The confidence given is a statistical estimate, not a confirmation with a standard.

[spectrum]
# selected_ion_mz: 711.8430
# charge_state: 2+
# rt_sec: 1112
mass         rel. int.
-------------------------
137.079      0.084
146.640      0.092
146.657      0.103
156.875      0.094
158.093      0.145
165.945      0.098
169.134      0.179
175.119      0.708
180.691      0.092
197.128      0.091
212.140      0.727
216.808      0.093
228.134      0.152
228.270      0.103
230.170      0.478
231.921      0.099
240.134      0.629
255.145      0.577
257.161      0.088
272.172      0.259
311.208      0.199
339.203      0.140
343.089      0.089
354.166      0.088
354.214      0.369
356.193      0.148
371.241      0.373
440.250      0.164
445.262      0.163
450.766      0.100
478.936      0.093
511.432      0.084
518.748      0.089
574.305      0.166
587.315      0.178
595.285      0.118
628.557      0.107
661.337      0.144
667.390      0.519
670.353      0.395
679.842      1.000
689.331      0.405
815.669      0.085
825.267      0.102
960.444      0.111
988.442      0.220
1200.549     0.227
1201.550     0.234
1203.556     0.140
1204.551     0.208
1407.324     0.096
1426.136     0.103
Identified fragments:
- y1, 175.119
- y3, 371.241
- y5, 587.315
- b2, 445.262
- b3, 574.305
- b4, 689.331
- y1-NH3, 158.093
- y2-NH3, 257.161
- y3-NH3, 354.214
- y6-CH4SO, 670.353
- b7-CH4SO, 988.442
- a4, 661.337
- parent-CH4SO²⁺, 679.842
- cleaved tag, 230.170
Putative peptide: (+229.16)-SQEDM(+15.99)SEPVR
Probability: 0.99
Theoretical neutral mass: 1421.6659 Da
Cleavages seen: 6 of 9
Organism: Mus musculus
Order taken from the database: S1-Q2, S6-E7, P8-V9

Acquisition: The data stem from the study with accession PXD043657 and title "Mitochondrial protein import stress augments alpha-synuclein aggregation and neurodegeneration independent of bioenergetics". In terms of species, the sample is from Mus musculus. Sample details: material: spinal cord, Triton X-100 insoluble fraction; extract: 0.5% Triton X-100 insoluble fraction. The digest was prepared with trypsin. Analysis was carried out on Orbitrap Fusion Lumos.